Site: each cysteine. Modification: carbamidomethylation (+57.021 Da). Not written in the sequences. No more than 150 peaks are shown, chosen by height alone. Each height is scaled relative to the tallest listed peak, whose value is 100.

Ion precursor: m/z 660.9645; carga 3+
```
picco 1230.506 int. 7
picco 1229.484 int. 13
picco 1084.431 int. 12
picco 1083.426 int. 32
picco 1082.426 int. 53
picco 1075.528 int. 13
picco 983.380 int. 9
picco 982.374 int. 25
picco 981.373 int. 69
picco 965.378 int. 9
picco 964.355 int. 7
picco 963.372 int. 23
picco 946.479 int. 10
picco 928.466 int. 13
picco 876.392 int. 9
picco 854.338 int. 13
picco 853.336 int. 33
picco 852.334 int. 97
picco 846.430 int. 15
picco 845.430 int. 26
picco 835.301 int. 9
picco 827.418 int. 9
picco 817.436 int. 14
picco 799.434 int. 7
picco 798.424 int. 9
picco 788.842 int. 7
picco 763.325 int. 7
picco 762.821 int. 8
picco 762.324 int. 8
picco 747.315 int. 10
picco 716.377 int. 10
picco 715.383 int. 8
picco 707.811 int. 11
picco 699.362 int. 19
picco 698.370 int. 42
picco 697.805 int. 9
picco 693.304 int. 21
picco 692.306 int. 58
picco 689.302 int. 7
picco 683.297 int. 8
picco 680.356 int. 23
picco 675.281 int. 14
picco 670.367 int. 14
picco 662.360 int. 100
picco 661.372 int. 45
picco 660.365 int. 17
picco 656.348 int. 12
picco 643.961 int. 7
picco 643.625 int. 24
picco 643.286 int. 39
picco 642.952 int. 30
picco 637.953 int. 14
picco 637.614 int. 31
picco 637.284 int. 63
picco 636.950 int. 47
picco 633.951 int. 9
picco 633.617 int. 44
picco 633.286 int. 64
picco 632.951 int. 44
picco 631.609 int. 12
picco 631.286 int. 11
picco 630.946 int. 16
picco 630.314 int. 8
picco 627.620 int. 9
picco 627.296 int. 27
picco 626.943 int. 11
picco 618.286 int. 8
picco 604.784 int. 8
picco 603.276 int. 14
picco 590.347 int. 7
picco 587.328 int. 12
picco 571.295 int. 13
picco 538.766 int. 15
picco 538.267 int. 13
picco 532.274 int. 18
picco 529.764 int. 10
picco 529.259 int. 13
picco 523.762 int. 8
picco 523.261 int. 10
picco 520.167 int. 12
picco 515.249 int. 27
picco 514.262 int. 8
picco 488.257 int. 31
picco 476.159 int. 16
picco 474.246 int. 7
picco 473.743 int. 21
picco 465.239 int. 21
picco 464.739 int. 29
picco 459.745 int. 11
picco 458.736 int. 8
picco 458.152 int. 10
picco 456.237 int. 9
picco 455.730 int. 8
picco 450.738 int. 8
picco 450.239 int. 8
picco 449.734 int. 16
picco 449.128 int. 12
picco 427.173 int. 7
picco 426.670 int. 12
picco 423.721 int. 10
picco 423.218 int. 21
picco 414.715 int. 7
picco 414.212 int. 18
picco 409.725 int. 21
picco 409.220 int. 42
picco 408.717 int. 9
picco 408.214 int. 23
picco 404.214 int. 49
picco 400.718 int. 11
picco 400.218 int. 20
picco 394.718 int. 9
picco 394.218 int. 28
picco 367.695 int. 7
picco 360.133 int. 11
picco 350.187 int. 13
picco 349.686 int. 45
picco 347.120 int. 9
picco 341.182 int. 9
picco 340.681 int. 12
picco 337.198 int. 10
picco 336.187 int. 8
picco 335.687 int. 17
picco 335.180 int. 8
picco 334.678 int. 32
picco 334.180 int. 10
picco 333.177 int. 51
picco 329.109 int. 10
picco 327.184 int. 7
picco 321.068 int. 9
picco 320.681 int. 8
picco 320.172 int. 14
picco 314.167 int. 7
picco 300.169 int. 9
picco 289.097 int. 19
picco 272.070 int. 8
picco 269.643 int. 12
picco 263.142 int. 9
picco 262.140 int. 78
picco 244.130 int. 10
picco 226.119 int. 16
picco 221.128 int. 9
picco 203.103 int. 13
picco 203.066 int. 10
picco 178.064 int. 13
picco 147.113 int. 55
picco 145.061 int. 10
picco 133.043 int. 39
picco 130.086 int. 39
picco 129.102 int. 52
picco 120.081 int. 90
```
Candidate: RYK[Hex]AAFTECCQAADK (fairly confident)
Modified residues: a hexose on K3
Chemical formula: C82H129N23O30S2
Calculated mass: 1979.8717 Da
Explained intensity: 37%
Bonds covered: 11 of 14
Organism: Homo sapiens
Interpreted peaks: y7 = 852.334; immonium F = 120.081; y2 = 262.140; y8 = 981.373; y6 = 692.306; y1 = 147.113; y9 = 1082.426; y1-H2O = 129.102; y3 = 333.177; y4 = 404.214; y1-NH3 = 130.086; immonium C(cam) = 133.043; y7 13C = 853.336; y9 13C = 1083.426; y5-NH3 = 515.249; y8 13C = 982.374; y8-H2O = 963.372; y6 13C = 693.304; y5 = 532.274; y6-NH3 = 675.281; b2 = 320.172; y10 = 1229.484; y7 13C2 = 854.338; int(CCQA) = 520.167; int(CCQ) = 449.128; y9 13C2 = 1084.431; y7++ = 426.670; int(CQA) = 360.133; y2-H2O = 244.130; y3 13C = 334.180; y7-NH3 = 835.301; y8 13C2 = 983.380; y2 13C = 263.142; y5-H2O = 514.262; y8-NH3 = 964.355; y7++ 13C = 427.173; b5-H2O++ = 367.695

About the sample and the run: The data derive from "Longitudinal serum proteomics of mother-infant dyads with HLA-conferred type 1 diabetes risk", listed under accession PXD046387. organism=Homo sapiens. Sample details: material: serum; clinical group: HLA-conferred type 1 diabetes risk; time: time of delivery. Proteolysis was carried out with trypsin. Fragmentation by HCD; spectra measured on Q Exactive HF.